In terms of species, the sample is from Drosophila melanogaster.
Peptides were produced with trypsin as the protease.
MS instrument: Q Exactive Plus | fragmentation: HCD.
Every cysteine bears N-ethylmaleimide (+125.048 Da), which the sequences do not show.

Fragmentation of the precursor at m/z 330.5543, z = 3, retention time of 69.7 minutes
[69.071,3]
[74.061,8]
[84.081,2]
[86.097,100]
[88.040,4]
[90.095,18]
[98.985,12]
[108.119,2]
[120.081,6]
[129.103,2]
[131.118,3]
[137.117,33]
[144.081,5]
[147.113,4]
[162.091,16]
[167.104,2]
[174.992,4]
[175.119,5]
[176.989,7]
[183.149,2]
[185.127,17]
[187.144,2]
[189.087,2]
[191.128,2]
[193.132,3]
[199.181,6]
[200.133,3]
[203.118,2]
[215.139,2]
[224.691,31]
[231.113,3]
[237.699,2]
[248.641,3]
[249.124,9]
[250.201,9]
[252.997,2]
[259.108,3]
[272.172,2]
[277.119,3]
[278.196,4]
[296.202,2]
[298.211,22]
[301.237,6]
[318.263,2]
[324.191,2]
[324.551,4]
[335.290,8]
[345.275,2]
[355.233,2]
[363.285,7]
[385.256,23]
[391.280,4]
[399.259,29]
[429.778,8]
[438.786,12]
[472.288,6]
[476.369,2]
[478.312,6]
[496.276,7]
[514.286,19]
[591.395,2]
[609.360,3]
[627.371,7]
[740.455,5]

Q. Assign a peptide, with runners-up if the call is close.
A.
* LK[Label:13C(6)15N(2)]LIDTLR[Label:13C(6)15N(4)]: secure, 99%

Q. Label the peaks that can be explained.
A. {"L/I immonium": 86.097, "y3": 399.259, "y2": 298.211, "y4": 514.286, "y1": 185.127, "y7(2+)": 438.786, "b2": 250.201, "y7-H2O(2+)": 429.778, "a3": 335.290, "T immonium": 74.061, "y4-H2O": 496.276, "b3": 363.285, "y5": 627.371, "int K[Label:13C(6)15N(2)]LID": 478.312, "y6": 740.455, "D immonium": 88.040, "precursor-H2O(3+)": 324.551, "y5-H2O": 609.360, "y3(2+)": 200.133, "y4-H2O(2+)": 248.641, "int TL-CO": 187.144, "b5(2+)": 296.202, "b3-H2O": 345.275, "b4": 476.369, "y3-H2O(2+)": 191.128, "b5": 591.395, "int TL": 215.139}

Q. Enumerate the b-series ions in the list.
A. b2, b3, b4 and b5.

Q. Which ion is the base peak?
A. m/z 86.097 corresponds to L/I immonium, i.e. the immonium ion of leucine or isoleucine.

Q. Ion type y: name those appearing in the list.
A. y1, y2, y3, y4, y5, y6 and y7.

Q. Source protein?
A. GH11341p (Rpn5, Q9V3Z4), residues 122 to 129.